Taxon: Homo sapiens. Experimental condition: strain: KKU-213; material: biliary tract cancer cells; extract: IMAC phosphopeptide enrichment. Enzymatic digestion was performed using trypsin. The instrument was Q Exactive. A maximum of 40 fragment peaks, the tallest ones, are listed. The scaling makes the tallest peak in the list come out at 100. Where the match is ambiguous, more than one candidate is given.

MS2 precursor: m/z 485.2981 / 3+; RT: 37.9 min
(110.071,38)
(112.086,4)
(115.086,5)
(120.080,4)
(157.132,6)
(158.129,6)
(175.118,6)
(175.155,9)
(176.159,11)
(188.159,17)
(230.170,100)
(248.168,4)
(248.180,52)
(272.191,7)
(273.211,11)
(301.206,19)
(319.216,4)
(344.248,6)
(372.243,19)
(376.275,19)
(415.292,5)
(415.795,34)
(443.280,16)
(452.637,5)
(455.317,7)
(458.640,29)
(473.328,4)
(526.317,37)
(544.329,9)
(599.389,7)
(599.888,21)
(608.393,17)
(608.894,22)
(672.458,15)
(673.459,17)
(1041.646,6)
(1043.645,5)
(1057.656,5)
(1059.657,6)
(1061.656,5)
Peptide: [+229.1629]-AAAT[+79.9663]PK[+229.1629]K[+229.1629]
Confidence: highly likely
Other candidates: nothing close
Mods: a TMT 6/10/11-plex tag on the N-terminus, phosphorylation on T4, a TMT 6/10/11-plex tag on K6 and a TMT 6/10/11-plex tag on K7
Molecular formula: C54[13C]12H116N12[15N]3O18P
Mass error: +3.5 ppm
Explained intensity: 43%
Cleavages seen: 5 of 6
Protein match: Nucleolar and coiled-body phosphoprotein 1 (NOLC1, Q14978)
Protein positions: 235-241
Organism: Homo sapiens
Ion assignments: 230.170 is intact tag, 273.211 is a1, 301.206 is b1, 344.248 is a2, 372.243 is b2, 376.275 is y1, 415.795 is y3²⁺, 443.280 is b3, 452.637 is precursor-H3PO4³⁺, 526.317 is b4-H3PO4